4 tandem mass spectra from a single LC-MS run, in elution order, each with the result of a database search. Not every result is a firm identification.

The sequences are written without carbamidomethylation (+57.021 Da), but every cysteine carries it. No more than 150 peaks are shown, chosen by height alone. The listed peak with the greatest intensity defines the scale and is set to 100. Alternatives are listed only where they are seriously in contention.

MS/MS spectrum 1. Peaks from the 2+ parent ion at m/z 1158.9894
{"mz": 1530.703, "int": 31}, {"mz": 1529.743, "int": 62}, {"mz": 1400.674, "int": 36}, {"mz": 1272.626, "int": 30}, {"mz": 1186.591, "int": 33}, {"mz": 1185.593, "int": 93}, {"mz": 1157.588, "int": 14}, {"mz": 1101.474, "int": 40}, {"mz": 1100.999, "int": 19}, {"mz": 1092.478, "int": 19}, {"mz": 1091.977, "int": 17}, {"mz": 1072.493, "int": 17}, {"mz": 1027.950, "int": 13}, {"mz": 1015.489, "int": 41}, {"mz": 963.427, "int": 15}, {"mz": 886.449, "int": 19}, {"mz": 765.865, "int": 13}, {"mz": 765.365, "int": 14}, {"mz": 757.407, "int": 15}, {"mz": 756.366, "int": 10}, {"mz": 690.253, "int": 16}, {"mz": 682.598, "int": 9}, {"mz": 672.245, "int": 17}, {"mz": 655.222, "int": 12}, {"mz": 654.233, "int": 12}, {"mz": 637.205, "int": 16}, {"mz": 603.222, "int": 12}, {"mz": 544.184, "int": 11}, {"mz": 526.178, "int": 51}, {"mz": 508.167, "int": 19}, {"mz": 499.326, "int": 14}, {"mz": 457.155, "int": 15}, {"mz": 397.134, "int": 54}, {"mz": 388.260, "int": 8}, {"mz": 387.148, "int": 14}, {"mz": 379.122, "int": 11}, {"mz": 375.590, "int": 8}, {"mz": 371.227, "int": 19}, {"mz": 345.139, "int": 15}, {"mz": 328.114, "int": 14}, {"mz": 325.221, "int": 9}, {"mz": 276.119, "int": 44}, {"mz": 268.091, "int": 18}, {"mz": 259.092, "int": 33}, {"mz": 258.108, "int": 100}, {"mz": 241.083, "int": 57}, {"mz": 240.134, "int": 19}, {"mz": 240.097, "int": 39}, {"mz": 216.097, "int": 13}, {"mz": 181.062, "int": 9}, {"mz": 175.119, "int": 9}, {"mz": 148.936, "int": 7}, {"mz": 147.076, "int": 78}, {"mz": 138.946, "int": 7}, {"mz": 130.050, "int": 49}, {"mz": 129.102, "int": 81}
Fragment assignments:
y1	147.08
y2	276.12
b3	371.23
b4	499.33
b6	757.41
b7	886.45
b8	1015.49
b10	1185.59
b11	1272.63
b12	1400.67
b13	1529.74
b13(2+)	765.37
y1-NH3	130.05
y2-H2O	258.11
y2-NH3	259.09
y3-H2O	387.15
y5-H3PO4	603.22
y6-H3PO4	690.25
b13-H2O(2+)	756.37
int(SQ)	216.10
int(SQE)	345.14
b13(2+) iso1	765.87
b10 iso1	1186.59
Putative peptide: KLEKEEEEGISQESS(ph)EEEQ (75%); else KLEKEEEEGISQES(ph)SEEEQ (25%)

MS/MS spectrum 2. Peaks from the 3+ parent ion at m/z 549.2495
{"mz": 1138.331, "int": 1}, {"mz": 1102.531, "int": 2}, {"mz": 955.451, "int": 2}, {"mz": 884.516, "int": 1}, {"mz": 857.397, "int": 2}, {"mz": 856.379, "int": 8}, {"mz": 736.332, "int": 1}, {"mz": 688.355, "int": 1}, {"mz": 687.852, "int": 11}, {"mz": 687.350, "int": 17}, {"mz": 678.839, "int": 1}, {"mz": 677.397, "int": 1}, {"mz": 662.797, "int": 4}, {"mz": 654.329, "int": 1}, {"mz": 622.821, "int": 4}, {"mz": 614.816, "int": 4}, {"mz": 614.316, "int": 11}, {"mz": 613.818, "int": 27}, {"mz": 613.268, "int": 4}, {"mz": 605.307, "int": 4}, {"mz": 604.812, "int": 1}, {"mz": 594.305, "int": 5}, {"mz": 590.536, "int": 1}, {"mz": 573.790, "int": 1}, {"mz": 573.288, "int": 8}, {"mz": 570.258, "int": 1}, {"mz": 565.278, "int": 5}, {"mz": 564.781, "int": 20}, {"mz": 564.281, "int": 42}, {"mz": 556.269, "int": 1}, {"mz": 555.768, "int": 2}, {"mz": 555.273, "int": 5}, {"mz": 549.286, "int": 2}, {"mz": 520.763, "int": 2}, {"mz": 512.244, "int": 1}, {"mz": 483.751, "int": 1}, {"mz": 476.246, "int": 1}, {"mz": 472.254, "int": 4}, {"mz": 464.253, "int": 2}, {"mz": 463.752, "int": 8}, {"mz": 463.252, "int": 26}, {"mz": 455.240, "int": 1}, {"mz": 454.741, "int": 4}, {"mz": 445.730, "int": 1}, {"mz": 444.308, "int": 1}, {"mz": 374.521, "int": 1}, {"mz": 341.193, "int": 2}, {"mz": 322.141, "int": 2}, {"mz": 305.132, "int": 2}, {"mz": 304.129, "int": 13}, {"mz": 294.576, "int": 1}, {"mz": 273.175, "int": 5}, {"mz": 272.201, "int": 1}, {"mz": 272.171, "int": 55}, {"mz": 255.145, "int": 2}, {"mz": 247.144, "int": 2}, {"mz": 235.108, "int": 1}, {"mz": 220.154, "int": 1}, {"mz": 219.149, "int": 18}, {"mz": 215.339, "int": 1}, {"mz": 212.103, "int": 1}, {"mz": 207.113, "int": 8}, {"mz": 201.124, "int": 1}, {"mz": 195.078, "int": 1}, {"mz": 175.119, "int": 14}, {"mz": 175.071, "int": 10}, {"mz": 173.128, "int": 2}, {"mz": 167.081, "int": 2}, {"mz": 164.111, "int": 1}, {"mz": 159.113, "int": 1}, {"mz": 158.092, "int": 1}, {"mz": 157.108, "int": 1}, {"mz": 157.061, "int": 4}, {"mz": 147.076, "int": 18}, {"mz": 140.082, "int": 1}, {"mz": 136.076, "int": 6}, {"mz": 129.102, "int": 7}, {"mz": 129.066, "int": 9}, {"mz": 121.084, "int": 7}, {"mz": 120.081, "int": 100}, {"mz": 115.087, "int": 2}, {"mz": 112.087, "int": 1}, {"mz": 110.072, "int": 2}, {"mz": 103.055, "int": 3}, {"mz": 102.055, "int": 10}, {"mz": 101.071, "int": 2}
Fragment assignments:
y1	175.12
y2	272.17
y8(2+)	512.24
y10(2+)	613.27
y11(2+)	662.80
y12(2+)	736.33
b2	175.07
b3	322.14
y1-H2O	157.11
y1-NH3	158.09
y2-NH3	255.15
y3-H3PO4	341.19
y8-H3PO4(2+)	463.25
y9-H3PO4(2+)	520.76
y10-H3PO4(2+)	564.28
y11-H3PO4(2+)	613.82
y12-H3PO4(2+)	687.35
b2-H2O	157.06
b3-H2O	304.13
a2	147.08
int(SL-CO)	173.13
int(SL)	201.12
int(SF-CO)	207.11
int(FV-CO)	219.15
int(SF)	235.11
int(FV)	247.14
imm. R-NH3	112.09
imm. F	120.08
imm. F iso1	121.08
int(FV-CO) iso1	220.15
y2 iso1	273.18
b3-H2O iso1	305.13
y8-H3PO4(2+) iso1	463.75
y8-H3PO4(2+) iso2	464.25
y10-H3PO4(2+) iso1	564.78
y10-H3PO4(2+) iso2	565.28
y11-H3PO4(2+) iso1	614.32
y11-H3PO4(2+) iso2	614.82
y12-H3PO4(2+) iso1	687.85
y12-H3PO4(2+) iso2	688.36
Putative peptide: SSFVSDNSLNRS(ph)PR (95%)
Stretches of unproven order: S5-D6, N7-S12

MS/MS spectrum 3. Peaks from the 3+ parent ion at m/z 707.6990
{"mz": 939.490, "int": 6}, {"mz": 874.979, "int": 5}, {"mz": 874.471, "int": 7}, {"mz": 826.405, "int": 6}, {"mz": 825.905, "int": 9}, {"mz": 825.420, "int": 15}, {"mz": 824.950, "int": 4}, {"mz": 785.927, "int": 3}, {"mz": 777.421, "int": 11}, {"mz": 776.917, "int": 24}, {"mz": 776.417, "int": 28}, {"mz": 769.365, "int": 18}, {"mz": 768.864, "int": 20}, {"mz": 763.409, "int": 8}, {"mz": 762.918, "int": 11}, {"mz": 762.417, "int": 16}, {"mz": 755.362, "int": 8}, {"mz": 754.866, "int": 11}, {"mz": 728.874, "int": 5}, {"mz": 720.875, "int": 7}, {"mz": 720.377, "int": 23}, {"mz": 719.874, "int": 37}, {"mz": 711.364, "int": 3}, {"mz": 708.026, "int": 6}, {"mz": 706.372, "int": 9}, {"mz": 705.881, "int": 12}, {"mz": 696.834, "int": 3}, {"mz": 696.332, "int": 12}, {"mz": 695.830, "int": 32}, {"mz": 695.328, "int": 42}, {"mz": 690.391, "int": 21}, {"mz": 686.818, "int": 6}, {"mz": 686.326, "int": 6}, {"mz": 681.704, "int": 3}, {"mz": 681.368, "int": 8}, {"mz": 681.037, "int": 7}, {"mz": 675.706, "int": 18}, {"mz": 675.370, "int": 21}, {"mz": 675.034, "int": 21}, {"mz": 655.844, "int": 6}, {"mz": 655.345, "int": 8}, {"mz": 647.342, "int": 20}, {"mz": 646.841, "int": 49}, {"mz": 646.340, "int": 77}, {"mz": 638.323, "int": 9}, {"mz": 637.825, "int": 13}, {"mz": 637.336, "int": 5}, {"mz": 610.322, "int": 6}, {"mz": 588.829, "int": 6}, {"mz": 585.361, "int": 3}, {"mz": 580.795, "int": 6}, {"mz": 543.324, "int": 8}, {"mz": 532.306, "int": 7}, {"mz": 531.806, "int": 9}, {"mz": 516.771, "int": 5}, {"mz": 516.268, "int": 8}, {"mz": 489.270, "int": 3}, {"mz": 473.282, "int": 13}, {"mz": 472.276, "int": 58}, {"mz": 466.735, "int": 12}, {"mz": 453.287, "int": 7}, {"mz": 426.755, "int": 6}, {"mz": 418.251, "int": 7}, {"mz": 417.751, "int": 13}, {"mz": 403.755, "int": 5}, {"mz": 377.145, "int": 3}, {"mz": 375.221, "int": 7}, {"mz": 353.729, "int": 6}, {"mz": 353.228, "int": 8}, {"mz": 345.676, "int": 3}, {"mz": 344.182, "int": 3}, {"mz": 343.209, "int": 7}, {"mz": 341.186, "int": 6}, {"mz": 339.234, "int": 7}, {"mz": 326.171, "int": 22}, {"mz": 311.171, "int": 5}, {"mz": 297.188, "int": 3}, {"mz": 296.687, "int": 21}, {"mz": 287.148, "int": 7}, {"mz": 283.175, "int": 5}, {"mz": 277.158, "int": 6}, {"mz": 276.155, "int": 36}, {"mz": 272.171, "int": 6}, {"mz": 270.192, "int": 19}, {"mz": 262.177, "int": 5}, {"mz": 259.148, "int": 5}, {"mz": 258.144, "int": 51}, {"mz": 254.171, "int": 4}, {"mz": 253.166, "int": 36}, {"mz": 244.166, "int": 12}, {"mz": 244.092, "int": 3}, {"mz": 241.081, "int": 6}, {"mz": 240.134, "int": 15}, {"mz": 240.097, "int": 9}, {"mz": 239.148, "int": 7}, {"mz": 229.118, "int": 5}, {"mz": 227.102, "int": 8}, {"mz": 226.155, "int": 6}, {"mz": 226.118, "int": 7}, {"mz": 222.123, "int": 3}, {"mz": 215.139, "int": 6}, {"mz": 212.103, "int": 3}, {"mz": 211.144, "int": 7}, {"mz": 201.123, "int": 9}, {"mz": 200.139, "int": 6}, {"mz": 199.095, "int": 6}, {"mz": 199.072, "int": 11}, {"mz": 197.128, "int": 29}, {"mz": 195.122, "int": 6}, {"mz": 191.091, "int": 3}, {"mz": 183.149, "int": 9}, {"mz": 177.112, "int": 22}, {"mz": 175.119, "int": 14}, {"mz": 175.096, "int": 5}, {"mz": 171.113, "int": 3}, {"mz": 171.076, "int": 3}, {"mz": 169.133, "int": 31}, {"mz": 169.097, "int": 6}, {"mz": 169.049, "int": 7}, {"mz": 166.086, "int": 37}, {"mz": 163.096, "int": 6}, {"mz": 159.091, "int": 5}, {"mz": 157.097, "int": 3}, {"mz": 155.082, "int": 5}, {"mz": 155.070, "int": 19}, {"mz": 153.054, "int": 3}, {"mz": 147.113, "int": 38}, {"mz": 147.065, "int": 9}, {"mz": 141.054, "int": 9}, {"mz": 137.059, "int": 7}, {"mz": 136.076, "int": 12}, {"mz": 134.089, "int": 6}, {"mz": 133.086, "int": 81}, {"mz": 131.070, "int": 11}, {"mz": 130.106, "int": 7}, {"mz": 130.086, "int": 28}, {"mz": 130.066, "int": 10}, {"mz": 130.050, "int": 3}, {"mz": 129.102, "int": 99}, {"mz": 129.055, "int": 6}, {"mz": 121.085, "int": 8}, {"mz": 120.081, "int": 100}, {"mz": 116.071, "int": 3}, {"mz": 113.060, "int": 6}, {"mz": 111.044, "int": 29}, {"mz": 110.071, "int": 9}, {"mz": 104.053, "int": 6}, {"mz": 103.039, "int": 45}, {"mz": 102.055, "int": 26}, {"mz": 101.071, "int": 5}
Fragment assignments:
y1	147.11
y2	276.16
y3	375.22
y4	472.28
y5	585.36
b2	270.19
b4(2+)	262.18
b5(2+)	345.68
b7(2+)	466.74
b8(2+)	516.27
b9(2+)	580.80
b11(2+)	695.33
b12(2+)	768.86
y1-H2O	129.10
y1-NH3	130.09
y2-H2O	258.14
y2-NH3(2+)	130.07
b2-NH3	253.17
b3-H2O(2+)	175.12
b5-H3PO4(2+)	296.69
b6-H3PO4(2+)	353.23
b7-H3PO4(2+)	417.75
b9-H3PO4(2+)	531.81
b10-H3PO4(2+)	588.83
b11-H3PO4(2+)	646.34
b11-H2O(2+)	686.33
b11-NH3(2+)	686.82
b12-H3PO4(2+)	719.87
b13-H3PO4(2+)	776.42
b14-H3PO4(2+)	824.95
b15-H3PO4(2+)	874.47
parent-H3PO4(3+)	675.03
int(PV-CO)	169.13
int(LP-CO)	183.15
int(PV)	197.13
int(EV-CO)	201.12
int(LP)	211.14
int(EV)	229.12
int(EN)	244.09
int(PVE)	326.17
int(NDF)	377.15
imm. E	102.06
imm. F	120.08
imm. F iso1	121.09
b2-NH3 iso1	254.17
y2-H2O iso1	259.15
y2 iso1	277.16
b5-H3PO4(2+) iso1	297.19
b6-H3PO4(2+) iso1	353.73
b7-H3PO4(2+) iso1	418.25
y4 iso1	473.28
b8(2+) iso1	516.77
b9-H3PO4(2+) iso1	532.31
b11-H3PO4(2+) iso1	646.84
b11-H3PO4(2+) iso2	647.34
parent-H3PO4(3+) iso1	675.37
parent-H3PO4(3+) iso2	675.71
b11(2+) iso1	695.83
b11(2+) iso2	696.33
b11(2+) iso3	696.83
b12-H3PO4(2+) iso1	720.38
b12-H3PO4(2+) iso2	720.88
b12(2+) iso1	769.37
b13-H3PO4(2+) iso1	776.92
b13-H3PO4(2+) iso2	777.42
b15-H3PO4(2+) iso1	874.98
Putative peptide: LRPRS(ph)IEVENDFLPVEK (99%)
Stretches of unproven order: L1-R2, P3-R4, I6-E7, N10-D11

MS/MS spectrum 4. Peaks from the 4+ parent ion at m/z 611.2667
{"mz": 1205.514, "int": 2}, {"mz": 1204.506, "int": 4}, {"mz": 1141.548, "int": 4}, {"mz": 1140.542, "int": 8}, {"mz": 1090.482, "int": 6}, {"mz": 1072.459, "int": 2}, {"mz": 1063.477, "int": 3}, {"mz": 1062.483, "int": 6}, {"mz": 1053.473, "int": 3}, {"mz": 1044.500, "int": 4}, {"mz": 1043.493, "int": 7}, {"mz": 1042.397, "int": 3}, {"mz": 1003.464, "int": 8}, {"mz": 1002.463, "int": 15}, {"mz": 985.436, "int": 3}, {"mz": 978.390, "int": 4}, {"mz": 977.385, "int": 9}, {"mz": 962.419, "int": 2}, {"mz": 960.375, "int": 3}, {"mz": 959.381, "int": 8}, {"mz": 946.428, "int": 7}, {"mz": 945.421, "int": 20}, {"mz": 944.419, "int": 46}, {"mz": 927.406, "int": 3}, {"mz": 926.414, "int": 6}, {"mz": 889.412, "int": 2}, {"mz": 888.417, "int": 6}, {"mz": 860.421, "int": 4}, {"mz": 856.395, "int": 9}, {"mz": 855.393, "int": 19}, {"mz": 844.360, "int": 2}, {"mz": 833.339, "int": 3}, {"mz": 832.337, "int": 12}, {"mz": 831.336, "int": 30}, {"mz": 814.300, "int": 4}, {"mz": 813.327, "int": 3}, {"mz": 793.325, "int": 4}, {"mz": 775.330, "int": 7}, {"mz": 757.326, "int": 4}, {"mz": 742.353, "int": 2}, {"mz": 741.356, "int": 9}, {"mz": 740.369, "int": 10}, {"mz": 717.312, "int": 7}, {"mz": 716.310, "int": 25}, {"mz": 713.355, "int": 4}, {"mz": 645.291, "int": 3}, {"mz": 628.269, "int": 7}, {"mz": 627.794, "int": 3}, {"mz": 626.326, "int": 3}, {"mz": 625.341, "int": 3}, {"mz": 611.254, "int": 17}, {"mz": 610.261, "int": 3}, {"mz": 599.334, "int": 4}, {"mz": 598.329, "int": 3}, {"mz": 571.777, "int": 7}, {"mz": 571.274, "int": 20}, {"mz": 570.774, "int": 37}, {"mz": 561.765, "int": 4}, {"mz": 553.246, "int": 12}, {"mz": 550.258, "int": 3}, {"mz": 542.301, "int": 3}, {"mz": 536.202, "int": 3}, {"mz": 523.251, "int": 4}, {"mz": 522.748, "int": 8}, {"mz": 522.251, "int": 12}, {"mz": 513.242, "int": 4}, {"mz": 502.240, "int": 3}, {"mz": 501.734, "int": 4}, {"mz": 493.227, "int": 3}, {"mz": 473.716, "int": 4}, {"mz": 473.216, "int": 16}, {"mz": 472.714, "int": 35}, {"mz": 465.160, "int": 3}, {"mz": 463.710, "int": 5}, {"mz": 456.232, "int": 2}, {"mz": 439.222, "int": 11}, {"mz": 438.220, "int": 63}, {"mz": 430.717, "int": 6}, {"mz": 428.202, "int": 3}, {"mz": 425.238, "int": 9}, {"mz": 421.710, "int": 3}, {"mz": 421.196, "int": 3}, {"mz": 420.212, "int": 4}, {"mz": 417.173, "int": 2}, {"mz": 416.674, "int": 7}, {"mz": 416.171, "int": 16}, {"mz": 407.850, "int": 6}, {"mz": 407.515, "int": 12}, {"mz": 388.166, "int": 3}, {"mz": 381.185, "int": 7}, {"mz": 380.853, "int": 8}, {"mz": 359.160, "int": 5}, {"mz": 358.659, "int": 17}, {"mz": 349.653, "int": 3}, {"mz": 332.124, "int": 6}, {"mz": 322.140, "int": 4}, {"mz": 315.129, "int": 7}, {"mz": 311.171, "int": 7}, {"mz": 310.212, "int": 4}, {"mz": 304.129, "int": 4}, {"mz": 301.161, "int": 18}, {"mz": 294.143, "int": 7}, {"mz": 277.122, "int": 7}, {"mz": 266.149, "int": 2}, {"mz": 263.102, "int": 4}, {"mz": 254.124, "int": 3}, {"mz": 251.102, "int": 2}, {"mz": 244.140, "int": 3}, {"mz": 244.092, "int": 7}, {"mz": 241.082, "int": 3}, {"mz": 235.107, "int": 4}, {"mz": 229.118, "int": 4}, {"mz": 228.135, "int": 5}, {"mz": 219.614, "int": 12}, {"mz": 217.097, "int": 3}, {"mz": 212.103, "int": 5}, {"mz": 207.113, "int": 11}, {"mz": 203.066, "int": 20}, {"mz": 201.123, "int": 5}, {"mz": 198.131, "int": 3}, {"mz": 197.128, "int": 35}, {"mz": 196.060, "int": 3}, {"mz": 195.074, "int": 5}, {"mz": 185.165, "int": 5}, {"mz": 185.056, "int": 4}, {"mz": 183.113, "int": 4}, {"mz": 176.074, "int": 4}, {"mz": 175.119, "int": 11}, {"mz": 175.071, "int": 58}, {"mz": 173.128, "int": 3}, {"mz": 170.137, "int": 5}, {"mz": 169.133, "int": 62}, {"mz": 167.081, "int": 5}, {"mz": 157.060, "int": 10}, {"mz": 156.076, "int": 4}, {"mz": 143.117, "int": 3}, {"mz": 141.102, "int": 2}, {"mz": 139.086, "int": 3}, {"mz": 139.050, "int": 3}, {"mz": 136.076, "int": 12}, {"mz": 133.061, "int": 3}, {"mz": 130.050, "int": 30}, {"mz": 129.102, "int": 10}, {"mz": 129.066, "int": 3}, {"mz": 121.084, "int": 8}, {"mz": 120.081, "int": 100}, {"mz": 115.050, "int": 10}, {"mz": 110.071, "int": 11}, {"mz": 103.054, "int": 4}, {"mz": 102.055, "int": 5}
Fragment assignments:
y1	175.12
y4	536.20
y6	814.30
y8	1042.40
b2	203.07
b4	465.16
b7	793.33
b9	977.39
b10	1090.48
b11	1204.51
y2-H3PO4	244.14
y3-H3PO4	301.16
y4-H3PO4	438.22
y4-H3PO4(2+)	219.61
y5-H3PO4	553.25
y5-H3PO4(2+)	277.12
y6-H3PO4	716.31
y6-H3PO4(2+)	358.66
y7-H3PO4	831.34
y7-H3PO4(2+)	416.17
y8-H3PO4	944.42
y8-H3PO4(2+)	472.71
y9-H3PO4	1043.49
y9-H3PO4(2+)	522.25
y10-H3PO4	1140.54
y10-H3PO4(2+)	570.77
y11-H3PO4(2+)	627.79
b2-H2O	185.06
b3-H2O	332.12
b9-H2O	959.38
b10-H2O	1072.46
a2	175.07
a3	322.14
a10	1062.48
int(PV-CO)	169.13
int(SL-CO)	173.13
int(SL-H2O)	183.11
int(PV)	197.13
int(SL)	201.12
int(SF-CO)	207.11
int(NP)	212.10
int(SF-H2O)	217.10
int(LN)	228.14
int(LD)	229.12
int(SF)	235.11
int(FD)	263.10
int(PVL)	310.21
int(NPV)	311.17
int(PVLD)	425.24
imm. H	110.07
imm. F	120.08
imm. Y	136.08
imm. F iso1	121.08
int(PV-CO) iso1	170.14
a2 iso1	176.07
int(PV) iso1	198.13
y6-H3PO4(2+) iso1	359.16
y7-H3PO4(2+) iso1	416.67
y7-H3PO4(2+) iso2	417.17
y4-H3PO4 iso1	439.22
y8-H3PO4(2+) iso1	473.22
y8-H3PO4(2+) iso2	473.72
y9-H3PO4(2+) iso1	522.75
y9-H3PO4(2+) iso2	523.25
y10-H3PO4(2+) iso1	571.27
y10-H3PO4(2+) iso2	571.78
y6-H3PO4 iso1	717.31
y7-H3PO4 iso1	832.34
y7-H3PO4 iso2	833.34
y8-H3PO4 iso1	945.42
y8-H3PO4 iso2	946.43
b9 iso1	978.39
y9-H3PO4 iso1	1044.50
a10 iso1	1063.48
y10-H3PO4 iso1	1141.55
b11 iso1	1205.51
Putative peptide: DSFDDRGPSLNPVLDYDHGS(ph)R (99%)
Stretches of unproven order: D1-S2, F3-D4, D5-G7, P8-S9, P12-V13, L14-D15, Y16-D17, H18-S20

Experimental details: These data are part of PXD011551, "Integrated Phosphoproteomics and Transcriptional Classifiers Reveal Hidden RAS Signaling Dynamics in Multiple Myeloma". Species sampled: Homo sapiens. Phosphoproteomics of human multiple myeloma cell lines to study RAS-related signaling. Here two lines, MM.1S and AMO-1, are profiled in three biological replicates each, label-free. The sample: health: multiple myeloma; strain: AMO-1; extract: phosphopeptide enrichment (Fe3+-IMAC). Digestion: trypsin. Instrument: Q Exactive Plus, HCD.